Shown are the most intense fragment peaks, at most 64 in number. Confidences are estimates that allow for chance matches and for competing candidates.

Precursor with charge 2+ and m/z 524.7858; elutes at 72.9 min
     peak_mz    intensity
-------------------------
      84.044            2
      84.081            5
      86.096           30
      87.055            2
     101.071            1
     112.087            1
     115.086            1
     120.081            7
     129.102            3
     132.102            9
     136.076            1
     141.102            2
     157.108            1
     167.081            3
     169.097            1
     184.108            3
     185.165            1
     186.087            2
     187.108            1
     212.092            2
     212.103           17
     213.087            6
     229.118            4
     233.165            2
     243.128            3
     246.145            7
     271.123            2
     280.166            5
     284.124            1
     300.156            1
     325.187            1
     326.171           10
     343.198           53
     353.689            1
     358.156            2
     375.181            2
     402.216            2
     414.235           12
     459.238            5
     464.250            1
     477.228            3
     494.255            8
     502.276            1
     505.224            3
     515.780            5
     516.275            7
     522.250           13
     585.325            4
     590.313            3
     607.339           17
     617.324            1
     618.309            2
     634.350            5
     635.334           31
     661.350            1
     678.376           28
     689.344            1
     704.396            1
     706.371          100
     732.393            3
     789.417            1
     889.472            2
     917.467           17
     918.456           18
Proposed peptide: RMSFIAPNL - very high, 99%
Modified residues: none
Formula: C47H77N13O12S
Intensity explained: 83%
Neutral mass: 1047.557 Da
Order not shown by the fragments: R1-S3
Peak annotations:
mz,ion
86.096,immonium L/I
87.055,immonium N
112.087,immonium R-NH3
120.081,immonium F
132.102,y1
141.102,int AP-CO
169.097,int AP
184.108,int PN-CO
212.103,int PN
229.118,y2-NH3
246.145,y2
271.123,b2-NH3
325.187,y3-H2O
326.171,y3-NH3
343.198,y3
353.689,b6^2
358.156,b3-NH3
375.181,b3
402.216,b7^2
414.235,y4
459.238,b8^2
494.255,a4
505.224,b4-NH3
515.780,p-H2O^2
516.275,p-NH3^2
522.250,b4
607.339,a5
617.324,b5-H2O
618.309,b5-NH3
635.334,b5
678.376,a6
689.344,b6-NH3
706.371,b6
889.472,a8
917.467,b8
Apparently also in the isolation window: KVDEIFGQL [z=2] - y4 464.250, b5 585.325, b6 732.393, b7 789.417

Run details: Sample from Homo sapiens. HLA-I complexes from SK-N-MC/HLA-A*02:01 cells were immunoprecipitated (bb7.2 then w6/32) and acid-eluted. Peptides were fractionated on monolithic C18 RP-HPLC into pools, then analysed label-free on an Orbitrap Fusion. Keep in mind that nobody digested this sample with a protease before measuring it. Tandem mass spectra were obtained on Orbitrap Fusion by means of HCD fragmentation.